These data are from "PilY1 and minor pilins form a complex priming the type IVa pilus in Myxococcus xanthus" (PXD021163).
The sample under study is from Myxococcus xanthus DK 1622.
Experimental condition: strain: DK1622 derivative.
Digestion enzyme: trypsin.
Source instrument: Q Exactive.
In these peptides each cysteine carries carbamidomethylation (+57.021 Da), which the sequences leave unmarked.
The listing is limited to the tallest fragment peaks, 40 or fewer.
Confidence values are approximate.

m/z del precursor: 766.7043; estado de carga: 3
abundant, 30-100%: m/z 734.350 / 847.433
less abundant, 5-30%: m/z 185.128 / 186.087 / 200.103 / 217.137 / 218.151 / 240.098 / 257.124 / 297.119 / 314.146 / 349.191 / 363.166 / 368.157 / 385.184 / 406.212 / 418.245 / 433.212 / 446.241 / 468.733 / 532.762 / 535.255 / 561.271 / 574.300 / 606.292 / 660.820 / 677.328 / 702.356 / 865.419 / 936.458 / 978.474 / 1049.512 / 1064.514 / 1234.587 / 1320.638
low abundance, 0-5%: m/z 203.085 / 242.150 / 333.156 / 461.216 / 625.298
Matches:
1. LAGGFQQYAQGQAMLGAAEGMAK (prob. 99%)
Calculated mass: 2297.0933 Da | Mass error: -1.0 ppm | Bonds covered: 18 of 22 | Protein match: Antifreeze protein (MXAN_5582, Q1D0V2) | Order not fixed by the main ion series: L1-A2, G4-F5, G11-Q12, A22-K23
Explained peaks: 185.128 b2; 186.087 int(QG); 200.103 int(AQ); 203.085 int(AM); 218.151 y2; 242.150 b3; 257.124 int(QQ); 314.146 int(QGQ); 333.156 int(GFQ); 349.191 y3; 363.166 int(QYA); 385.184 int(AQGQ); 406.212 y4; 418.245 a5; 446.241 b5; 461.216 int(GFQQ); 535.255 y5; 574.300 b6; 606.292 y6; 677.328 y7; 702.356 b7; 734.350 y8; 847.433 y9; 865.419 b8; 936.458 b9; 978.474 y10; 1049.512 y11; 1064.514 b10; 1234.587 y13; 1320.638 b13